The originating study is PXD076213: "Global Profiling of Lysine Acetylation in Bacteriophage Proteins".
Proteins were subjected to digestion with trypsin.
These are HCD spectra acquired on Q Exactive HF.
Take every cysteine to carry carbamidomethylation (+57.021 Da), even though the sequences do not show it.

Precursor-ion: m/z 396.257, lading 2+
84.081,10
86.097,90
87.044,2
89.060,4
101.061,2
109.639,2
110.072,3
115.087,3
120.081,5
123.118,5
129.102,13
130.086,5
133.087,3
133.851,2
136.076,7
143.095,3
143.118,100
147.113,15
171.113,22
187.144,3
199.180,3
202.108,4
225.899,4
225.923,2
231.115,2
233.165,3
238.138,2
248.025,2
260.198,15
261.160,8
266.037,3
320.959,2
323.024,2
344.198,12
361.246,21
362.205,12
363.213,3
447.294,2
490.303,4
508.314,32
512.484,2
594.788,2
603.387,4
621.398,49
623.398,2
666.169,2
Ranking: {"GLLFTLK": "45%", "GILFTLK": "45%"}
I/L variants: identical fragment masses.
Measured neutral mass: 790.499 Da
Annotation (first sequence): 84.081 is K-NH3 immonium, 86.097 is L/I immonium, 120.081 is F immonium, 129.102 is y1-H2O, 130.086 is y1-NH3, 143.118 is a2, 147.113 is y1, 171.113 is b2, 233.165 is internal LF-CO, 260.198 is y2, 261.160 is internal LF, 361.246 is y3, 490.303 is y4-H2O, 508.314 is y4, 603.387 is y5-H2O, 621.398 is y5